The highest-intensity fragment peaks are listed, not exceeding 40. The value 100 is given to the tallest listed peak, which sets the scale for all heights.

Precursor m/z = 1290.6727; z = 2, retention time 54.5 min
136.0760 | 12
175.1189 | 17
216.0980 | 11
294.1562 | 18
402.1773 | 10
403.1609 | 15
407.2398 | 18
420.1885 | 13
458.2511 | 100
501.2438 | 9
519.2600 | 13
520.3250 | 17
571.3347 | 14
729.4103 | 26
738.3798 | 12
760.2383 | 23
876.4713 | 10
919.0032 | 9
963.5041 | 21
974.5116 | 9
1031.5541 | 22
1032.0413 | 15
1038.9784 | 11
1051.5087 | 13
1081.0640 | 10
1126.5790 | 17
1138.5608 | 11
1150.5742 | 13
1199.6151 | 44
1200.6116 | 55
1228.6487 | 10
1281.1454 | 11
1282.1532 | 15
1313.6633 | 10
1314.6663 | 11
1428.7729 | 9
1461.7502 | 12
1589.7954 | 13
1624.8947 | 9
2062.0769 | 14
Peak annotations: 175.1189 (y1), 1228.6487 (y12), 1428.7729 (y14), 1624.8947 (y16), 2062.0769 (y20), 1031.5541 (y20++), 1081.0640 (y21++), 420.1885 (b3), 519.2600 (b4), 974.5116 (y19-NH3++), 402.1773 (b3-H2O), 403.1609 (b3-NH3), 501.2438 (b4-H2O), 1282.1532 (prec-NH3++), 136.0760 (immonium Y)
Likeliest peptide: QQYVPEPNPVSIADSEASPLLAVR (prob. 90%)
Modifications: none; Formula: C114H182N30O38; Theoretical neutral mass: 2579.3231 Da; Error: +3.0 ppm; Protein match: Alsin (ALS2, Q96Q42); Protein positions: 128-151; Precursor neutral mass: 2579.331 Da; Order taken from the database: Q1-Y3, P5-N8, P9-V10, S11-I12, A13-V23

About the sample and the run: Material from Homo sapiens was analysed. MS2 fragmentation method: HCD.